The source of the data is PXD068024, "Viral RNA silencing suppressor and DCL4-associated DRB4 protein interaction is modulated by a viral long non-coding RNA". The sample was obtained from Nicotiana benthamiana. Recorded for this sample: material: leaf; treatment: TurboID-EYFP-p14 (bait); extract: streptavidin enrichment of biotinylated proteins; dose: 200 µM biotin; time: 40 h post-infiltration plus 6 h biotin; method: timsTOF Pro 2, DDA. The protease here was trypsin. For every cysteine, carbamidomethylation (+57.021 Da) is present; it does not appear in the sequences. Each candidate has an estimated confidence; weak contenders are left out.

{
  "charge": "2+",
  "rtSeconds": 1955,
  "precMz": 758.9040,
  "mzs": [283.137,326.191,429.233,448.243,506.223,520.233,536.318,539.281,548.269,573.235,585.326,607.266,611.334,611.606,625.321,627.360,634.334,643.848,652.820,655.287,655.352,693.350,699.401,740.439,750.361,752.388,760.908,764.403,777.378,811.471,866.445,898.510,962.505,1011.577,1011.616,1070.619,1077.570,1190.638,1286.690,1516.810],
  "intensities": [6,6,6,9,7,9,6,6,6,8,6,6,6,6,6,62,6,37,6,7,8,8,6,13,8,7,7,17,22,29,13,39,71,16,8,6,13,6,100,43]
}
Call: VSDFGLSALPQQVR (confidence 90%)
Modifications: none; Theoretical neutral mass: 1515.8045 Da; Mass error: -7.3 ppm; Explained intensity: 35%; Bond coverage: 5 of 13; Precursor neutral mass: 1515.793 Da; Order taken from the database: V1-G5, P10-R14
Annotation: 627.360: y5, 1516.810: precursor, 898.510: y8, 811.471: y7, 777.378: b8, 1011.577: y9, 740.439: y6, 506.223: b5